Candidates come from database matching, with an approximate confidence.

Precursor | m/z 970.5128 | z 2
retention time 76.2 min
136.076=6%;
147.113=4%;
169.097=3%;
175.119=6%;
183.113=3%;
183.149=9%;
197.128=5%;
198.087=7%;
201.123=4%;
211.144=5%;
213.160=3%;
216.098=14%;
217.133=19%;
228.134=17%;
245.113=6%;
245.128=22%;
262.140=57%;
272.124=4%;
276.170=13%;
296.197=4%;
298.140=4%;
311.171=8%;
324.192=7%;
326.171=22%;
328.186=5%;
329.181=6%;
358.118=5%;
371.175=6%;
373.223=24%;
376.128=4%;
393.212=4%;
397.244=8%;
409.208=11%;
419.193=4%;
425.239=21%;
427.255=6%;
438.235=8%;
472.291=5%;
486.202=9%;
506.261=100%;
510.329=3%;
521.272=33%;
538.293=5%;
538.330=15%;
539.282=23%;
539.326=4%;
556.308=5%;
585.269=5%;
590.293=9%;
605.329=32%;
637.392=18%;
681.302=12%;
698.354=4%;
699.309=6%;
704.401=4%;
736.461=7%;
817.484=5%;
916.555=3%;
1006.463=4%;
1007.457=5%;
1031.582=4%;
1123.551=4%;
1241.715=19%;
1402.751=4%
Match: [-17.0265]-QVINTC[+57.0215]PIDVLVVPFKD
Match confidence: high
Formula: C89H142N20O26S; Precursor mass error: -0.7 ppm; Intensity explained: 85%; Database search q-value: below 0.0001; Species: Aliivibrio salmonicida
Marked peaks: y2 = 262.140; y3 = 409.208; y4 = 506.261; y5 = 605.329; y6 = 704.401; y7 = 817.484; y8 = 916.555; y9 = 1031.582; y11 = 1241.715; b3 = 324.192; b4 = 438.235; b5 = 539.282; b6 = 699.309; b10 = 1123.551; y2-17 = 245.113; b5-18 = 521.272; b6-18 = 681.302; b9-18 = 1006.463; b9-17 = 1007.457; a2 = 183.113; a3 = 296.197; internal-PI-28 = 183.149; internal-VP = 197.128; internal-NT-18 = 198.087; internal-PI = 211.144; internal-VI = 213.160; internal-NT = 216.098; internal-PF-28 = 217.133; internal-IN = 228.134; internal-PF = 245.128; internal-FK = 276.170; internal-INT-18 = 311.171; internal-PID = 326.171; internal-IDV = 328.186; internal-INT = 329.181; internal-NTC[+57.0215]-18 = 358.118; internal-C[+57.0215]PI = 371.175; internal-PFK = 373.223; internal-NTC[+57.0215] = 376.128; internal-PIDV = 425.239; internal-DVLV = 427.255; internal-VPFK = 472.291; internal-C[+57.0215]PID = 486.202; internal-PIDVLV = 637.392

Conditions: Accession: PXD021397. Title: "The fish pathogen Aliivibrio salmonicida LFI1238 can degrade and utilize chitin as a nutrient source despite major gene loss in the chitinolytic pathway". organism=Aliivibrio salmonicida LFI1238. Recorded for this sample: strain: LFI1238; medium: minimal medium with 1% beta-chitin as sole carbon source; time: mid-exponential phase. Digestion enzyme: trypsin. Instrument = Q Exactive; fragmentation = HCD.